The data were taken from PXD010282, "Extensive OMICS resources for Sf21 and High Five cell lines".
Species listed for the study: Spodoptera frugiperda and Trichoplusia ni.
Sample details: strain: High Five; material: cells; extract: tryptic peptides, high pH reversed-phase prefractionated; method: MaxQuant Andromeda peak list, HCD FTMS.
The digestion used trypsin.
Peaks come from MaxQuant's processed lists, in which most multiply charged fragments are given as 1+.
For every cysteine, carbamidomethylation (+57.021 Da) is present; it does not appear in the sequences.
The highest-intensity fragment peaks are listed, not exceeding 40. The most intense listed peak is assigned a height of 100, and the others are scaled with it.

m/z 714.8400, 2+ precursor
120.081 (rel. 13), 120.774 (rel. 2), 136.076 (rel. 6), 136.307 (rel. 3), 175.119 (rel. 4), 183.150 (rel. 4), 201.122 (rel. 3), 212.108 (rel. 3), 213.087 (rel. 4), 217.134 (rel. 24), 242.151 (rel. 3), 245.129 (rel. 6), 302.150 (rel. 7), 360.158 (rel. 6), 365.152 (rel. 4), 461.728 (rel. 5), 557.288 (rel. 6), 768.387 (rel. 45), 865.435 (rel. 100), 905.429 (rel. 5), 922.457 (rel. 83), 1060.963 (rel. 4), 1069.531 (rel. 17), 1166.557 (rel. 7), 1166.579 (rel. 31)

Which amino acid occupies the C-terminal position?
Residue: arginine (R).

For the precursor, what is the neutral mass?
Subtract 1.00728 from the m/z and multiply the result by 2: 1427.665 Da.

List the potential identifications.
1. FDPFGPPGGPMPGR | firm, 99%

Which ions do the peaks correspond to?
865.435: y9
922.457: y10
768.387: y8
1166.579: y12
217.134: int PF-CO
1069.531: y11
120.081: F immonium
302.150: int PFG
245.129: int PF
557.288: y5
360.158: b3
905.429: y10-NH3
461.728: y10++
213.087: int DP
175.119: y1

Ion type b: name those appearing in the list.
b3.

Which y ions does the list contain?
y1, y5, y8, y9, y10, y11 and y12.